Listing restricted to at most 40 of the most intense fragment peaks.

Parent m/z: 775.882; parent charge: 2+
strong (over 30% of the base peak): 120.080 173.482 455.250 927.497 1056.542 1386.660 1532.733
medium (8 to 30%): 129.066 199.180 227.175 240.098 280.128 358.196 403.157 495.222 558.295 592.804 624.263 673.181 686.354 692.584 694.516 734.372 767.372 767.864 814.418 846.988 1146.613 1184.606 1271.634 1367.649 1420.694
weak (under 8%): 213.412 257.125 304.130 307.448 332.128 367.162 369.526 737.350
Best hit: LLAEMQQIEQSNF
Conf.: 99%
Not ruled out: nothing close
Chemical formula: C67H107N17O23S; Theoretical neutral mass: 1549.7446 Da; Intensity explained: 55%; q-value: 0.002; Protein match: Peroxisomal targeting signal 1 receptor (PEX5, P50542); Protein positions: 87-99; Organism: Homo sapiens
Matched peaks: 927.497 [b8], 120.080 [imm. F], 1056.542 [b9], 1184.606 [b10], 814.418 [b7], 686.354 [b6], 1367.649 [b12-H2O], 624.263 [y5], 767.372 [parent-NH3++], 1271.634 [b11], 495.222 [y4], 280.128 [y2], 227.175 [b2], 558.295 [b5], 199.180 [a2], 367.162 [y3], 737.350 [y6], 257.125 [internal QQ], 332.128 [internal AEM]

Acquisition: The sample analysed here came from Homo sapiens. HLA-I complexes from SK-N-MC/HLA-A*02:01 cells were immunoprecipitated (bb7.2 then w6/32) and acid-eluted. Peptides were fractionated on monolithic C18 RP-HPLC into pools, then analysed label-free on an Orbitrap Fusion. Experimental condition: run type: fraction series; strain: SK-N-MC expressing HLA-A*02:01; material: cells; health: Ewing sarcoma; treatment: untreated; extract: HLA class I peptides (bb7.2 immunoprecipitation); fraction: 6. Protease treatment was omitted before the peptides were measured. For these measurements the instrument was Orbitrap Fusion.